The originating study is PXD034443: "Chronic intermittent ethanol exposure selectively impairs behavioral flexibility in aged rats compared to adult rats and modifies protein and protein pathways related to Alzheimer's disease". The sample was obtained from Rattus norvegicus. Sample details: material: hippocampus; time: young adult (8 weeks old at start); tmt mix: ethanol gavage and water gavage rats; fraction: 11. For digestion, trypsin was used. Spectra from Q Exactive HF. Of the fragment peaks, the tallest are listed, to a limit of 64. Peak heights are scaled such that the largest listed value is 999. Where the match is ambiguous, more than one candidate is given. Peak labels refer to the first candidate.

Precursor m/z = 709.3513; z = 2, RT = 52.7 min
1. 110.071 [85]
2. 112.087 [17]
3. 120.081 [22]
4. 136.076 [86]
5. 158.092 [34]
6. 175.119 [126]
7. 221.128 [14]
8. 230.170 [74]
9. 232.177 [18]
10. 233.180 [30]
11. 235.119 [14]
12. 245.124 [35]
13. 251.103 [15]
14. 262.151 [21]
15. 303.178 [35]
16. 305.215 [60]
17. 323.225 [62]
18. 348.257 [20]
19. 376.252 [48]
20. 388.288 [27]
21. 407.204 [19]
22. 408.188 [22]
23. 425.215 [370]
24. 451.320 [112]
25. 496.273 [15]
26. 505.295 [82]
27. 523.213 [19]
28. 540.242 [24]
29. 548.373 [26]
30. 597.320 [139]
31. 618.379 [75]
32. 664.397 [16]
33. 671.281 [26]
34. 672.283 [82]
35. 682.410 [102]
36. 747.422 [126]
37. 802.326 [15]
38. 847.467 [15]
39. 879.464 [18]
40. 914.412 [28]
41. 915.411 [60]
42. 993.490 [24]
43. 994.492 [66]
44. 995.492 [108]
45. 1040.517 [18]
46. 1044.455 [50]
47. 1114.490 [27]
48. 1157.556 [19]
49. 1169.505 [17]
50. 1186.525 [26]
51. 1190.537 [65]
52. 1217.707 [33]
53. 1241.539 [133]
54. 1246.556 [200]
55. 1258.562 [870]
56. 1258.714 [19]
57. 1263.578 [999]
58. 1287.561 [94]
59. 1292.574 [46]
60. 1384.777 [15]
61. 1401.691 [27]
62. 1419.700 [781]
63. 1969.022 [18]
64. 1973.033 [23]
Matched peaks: {"175.119": "y1+", "262.151": "y2+", "425.215": "y3+", "540.242": "y4+", "671.281": "y5+", "376.252": "b1+", "505.295": "b2+", "618.379": "b3+", "747.422": "b4+", "993.490": "b6+", "158.092": "y1-NH3+", "245.124": "y2-NH3+", "407.204": "y3-H2O+", "408.188": "y3-NH3+", "523.213": "y4-NH3+", "348.257": "a1+", "112.087": "R-NH3 immonium", "136.076": "Y immonium", "305.215": "intact tag"}
Sequence: (tmtpro)-AEIEMDYSR (99%)
PTMs: a TMTpro tag on the N-terminus
Calculated monoisotopic mass: 1416.6880 Da
Bond coverage: 8 of 8
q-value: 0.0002
Observed mass: 1416.688 Da